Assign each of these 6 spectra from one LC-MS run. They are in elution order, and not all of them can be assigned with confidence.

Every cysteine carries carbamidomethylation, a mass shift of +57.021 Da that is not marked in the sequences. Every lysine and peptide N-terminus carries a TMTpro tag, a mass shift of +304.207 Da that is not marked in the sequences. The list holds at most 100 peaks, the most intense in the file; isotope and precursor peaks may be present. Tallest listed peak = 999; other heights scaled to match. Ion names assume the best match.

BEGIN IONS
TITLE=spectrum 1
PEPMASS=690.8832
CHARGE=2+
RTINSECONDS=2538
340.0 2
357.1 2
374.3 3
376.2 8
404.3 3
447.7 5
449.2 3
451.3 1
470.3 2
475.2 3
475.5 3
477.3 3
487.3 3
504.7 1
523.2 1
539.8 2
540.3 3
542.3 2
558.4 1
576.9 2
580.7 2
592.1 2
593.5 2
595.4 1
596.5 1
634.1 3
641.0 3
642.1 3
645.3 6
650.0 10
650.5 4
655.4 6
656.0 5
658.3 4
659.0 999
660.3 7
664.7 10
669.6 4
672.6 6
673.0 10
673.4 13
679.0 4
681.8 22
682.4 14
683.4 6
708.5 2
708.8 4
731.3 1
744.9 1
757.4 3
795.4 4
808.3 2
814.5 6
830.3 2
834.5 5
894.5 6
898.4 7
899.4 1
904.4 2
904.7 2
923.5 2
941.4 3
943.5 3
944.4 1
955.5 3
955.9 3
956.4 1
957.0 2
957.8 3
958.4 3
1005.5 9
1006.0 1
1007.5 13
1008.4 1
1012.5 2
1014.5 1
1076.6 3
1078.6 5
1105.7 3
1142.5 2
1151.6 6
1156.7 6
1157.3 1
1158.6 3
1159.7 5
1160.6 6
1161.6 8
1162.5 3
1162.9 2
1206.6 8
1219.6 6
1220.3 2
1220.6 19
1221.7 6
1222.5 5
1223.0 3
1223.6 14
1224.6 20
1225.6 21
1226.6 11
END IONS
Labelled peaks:
681.8: parent-H2O++
Possible identities: {"ATM[Oxidation]GNVIAQR": 0.60}

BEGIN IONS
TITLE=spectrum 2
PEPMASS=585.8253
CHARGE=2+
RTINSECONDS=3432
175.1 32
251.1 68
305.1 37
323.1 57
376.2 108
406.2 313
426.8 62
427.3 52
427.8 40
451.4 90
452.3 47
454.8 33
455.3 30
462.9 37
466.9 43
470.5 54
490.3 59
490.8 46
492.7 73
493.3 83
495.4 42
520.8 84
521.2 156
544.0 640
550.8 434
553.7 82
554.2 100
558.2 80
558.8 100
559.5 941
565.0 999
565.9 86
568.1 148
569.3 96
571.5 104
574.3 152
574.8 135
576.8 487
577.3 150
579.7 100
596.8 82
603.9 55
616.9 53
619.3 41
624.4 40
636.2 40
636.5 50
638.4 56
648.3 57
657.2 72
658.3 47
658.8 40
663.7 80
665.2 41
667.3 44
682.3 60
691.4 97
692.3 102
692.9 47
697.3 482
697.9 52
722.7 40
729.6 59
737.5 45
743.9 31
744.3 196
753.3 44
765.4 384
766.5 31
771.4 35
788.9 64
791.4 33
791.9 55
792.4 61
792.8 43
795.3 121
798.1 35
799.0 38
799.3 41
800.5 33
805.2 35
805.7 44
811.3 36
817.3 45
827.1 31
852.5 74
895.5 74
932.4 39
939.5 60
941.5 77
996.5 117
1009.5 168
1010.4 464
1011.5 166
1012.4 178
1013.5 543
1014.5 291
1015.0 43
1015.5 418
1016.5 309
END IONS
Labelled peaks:
175.1: y1
376.2: b1
406.2: y4
576.8: parent-H2O++
648.3: y6
737.5: a4
765.4: b4
766.5: b4 M+1
795.3: y7
852.5: b5
939.5: b6
996.5: b7
Possible identities: {"AFLESSGR": 0.90}
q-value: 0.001 | Species: Streptomyces formicae | Order not fixed by the main ion series: L3-E4

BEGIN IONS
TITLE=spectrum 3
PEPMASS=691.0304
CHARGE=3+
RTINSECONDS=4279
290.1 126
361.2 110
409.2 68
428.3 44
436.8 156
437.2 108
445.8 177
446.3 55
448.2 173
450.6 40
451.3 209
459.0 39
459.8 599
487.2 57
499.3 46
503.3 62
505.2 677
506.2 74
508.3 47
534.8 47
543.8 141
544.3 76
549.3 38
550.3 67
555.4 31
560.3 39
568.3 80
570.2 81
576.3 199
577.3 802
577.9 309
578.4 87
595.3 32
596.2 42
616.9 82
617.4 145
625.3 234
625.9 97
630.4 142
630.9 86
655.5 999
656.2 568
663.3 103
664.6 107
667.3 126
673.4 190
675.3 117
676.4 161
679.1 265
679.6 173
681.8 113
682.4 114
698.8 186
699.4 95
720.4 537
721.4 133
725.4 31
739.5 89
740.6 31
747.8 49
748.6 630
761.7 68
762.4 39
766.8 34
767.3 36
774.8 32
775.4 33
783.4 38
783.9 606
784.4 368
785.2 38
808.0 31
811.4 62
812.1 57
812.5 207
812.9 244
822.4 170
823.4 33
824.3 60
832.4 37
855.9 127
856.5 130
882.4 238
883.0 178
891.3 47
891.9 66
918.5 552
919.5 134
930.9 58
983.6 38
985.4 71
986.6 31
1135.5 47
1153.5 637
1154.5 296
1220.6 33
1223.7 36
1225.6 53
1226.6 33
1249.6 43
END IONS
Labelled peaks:
290.1: y2
361.2: y3
448.2: y4
459.8: b6++
487.2: y5-H2O
505.2: y5
506.2: y5 M+1
543.8: b8++
568.3: y11-H2O++
576.3: y6
577.3: y11++
625.3: b9++
667.3: y13-H2O++
675.3: y7
676.4: y13++
698.8: b10++
720.4: b4
721.4: b4 M+1
739.5: b11-H2O++
748.6: b11++
783.9: b12++
812.5: b13++
822.4: y8
823.4: y8 M+1
855.9: b14++
882.4: b15-H2O++
918.5: b6
919.5: b6 M+1
985.4: y9
986.6: y9 M+1
1153.5: y11
1154.5: y11 M+1
1249.6: b9
Possible identities: {"TLSNPTPAYFVAGSADR": 0.99}
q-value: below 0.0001 | Species: Streptomyces formicae | Order not fixed by the main ion series: T1-N4, P5-T6, P7-A8, D16-R17

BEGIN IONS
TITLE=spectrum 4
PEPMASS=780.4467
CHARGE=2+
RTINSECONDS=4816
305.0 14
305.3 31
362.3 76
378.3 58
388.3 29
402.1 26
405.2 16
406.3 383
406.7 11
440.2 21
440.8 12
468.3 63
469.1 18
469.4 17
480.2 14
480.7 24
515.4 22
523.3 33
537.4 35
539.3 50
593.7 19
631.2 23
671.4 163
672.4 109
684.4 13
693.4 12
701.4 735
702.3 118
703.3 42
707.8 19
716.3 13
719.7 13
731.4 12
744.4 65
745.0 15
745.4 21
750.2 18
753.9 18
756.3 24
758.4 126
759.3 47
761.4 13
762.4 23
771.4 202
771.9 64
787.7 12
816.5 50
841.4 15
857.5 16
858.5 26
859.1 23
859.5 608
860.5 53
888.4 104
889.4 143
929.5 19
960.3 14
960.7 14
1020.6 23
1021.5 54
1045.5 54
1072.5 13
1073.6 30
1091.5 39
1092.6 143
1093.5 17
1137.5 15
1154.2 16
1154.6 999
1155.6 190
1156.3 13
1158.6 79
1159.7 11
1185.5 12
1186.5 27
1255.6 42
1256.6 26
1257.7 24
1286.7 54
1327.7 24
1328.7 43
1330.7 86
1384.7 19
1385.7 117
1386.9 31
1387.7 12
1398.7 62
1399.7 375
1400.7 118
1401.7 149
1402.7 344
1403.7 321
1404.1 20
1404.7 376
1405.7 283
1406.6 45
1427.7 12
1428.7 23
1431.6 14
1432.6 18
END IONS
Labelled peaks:
378.3: a1
406.3: b1
515.4: y4
631.2: b3
701.4: y5
702.3: y5 M+1
744.4: b4
771.4: parent-H2O++
816.5: y6
859.5: b5
860.5: b5 M+1
1045.5: b6
1154.6: y9
1155.6: y9 M+1
1158.6: b7
1159.7: b7 M+1
1286.7: b8
1385.7: b9
1386.9: b9 M+1
Possible identities: {"TPQIDWIQVR": 0.99}
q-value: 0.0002 | Species: Streptomyces formicae | Order not fixed by the main ion series: P2-Q3

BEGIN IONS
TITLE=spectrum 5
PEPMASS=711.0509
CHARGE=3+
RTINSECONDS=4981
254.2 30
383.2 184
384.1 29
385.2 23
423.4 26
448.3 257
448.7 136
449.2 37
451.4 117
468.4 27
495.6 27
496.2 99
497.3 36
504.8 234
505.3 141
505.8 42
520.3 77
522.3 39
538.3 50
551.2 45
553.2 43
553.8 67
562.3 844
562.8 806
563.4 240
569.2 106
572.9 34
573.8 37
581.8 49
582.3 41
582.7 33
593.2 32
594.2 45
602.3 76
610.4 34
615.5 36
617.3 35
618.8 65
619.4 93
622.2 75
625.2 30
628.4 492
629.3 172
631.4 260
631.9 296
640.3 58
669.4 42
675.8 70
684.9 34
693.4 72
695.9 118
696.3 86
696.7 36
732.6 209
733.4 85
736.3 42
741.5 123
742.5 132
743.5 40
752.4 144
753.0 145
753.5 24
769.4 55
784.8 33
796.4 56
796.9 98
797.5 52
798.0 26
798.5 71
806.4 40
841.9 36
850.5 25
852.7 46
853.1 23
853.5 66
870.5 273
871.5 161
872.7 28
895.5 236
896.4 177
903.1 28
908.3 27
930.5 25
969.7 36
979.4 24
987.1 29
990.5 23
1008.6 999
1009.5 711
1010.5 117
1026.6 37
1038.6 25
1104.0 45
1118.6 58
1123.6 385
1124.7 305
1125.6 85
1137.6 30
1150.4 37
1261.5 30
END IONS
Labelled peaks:
448.3: b5++
504.8: y9-H2O++ or b6++
520.3: b2
562.3: y10++
617.3: b3
628.4: y5
629.3: y5 M+1
631.4: b9++
695.9: b10++
741.5: y6
752.4: b11++
806.4: y14++
853.5: y7-NH3
870.5: y7
871.5: y7 M+1
895.5: b5
990.5: b6-H2O
1008.6: b6
1009.5: b6 M+1
1026.6: y9
1123.6: y10
1124.7: y10 M+1
Possible identities: {"TNPDYLPGVELPENLR": 0.99}
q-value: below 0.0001 | Species: Streptomyces formicae | Order not fixed by the main ion series: T1-N2, D4-Y5, G8-V9, P12-R16

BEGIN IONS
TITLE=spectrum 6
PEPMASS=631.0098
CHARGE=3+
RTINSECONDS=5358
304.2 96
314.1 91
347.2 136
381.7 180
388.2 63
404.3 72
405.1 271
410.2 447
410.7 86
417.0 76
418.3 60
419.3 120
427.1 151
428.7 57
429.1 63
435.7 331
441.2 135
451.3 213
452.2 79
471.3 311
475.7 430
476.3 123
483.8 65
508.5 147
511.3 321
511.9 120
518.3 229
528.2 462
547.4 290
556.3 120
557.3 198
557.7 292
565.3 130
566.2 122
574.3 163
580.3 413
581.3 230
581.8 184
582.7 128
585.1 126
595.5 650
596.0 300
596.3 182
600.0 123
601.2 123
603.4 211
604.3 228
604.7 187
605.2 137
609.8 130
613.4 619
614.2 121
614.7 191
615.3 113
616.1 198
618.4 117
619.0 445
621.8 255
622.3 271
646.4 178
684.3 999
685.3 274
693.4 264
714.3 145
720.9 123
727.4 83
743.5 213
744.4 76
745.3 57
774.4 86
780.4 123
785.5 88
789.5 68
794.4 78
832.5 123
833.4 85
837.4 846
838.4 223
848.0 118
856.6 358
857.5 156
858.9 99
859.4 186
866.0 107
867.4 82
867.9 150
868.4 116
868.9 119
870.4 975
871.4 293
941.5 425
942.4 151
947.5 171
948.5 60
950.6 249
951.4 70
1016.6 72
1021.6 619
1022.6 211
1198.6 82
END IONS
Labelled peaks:
304.2: y2
435.7: y7++
441.2: y3
471.3: y8++
475.7: b7++
511.3: b8++
528.2: y4
556.3: y10++
580.3: b3
595.5: b9-H2O++
600.0: y11++
604.3: b9++
684.3: y6
685.3: y6 M+1
693.4: b4
780.4: b5
794.4: b13++
837.4: b6
838.4: b6 M+1
858.9: b14++
870.4: y7
871.4: y7 M+1
941.5: y8
942.4: y8 M+1
950.6: b7
951.4: b7 M+1
1021.6: b8
1022.6: b8 M+1
1198.6: y11
Possible identities: {"AGFLSGLAWGVSHER": 0.99}
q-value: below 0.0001 | Species: Streptomyces formicae | Order not fixed by the main ion series: A1-F3, G10-V11

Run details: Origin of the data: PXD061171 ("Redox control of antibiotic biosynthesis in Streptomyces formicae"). Sample: Streptomyces formicae. Conditions of this sample: material: whole-cell biomass; medium: SFM agar; time: 5 days growth. The digestion used trypsin. These are CID spectra acquired on Orbitrap Eclipse. Fragment m/z values are accurate only to about 0.5.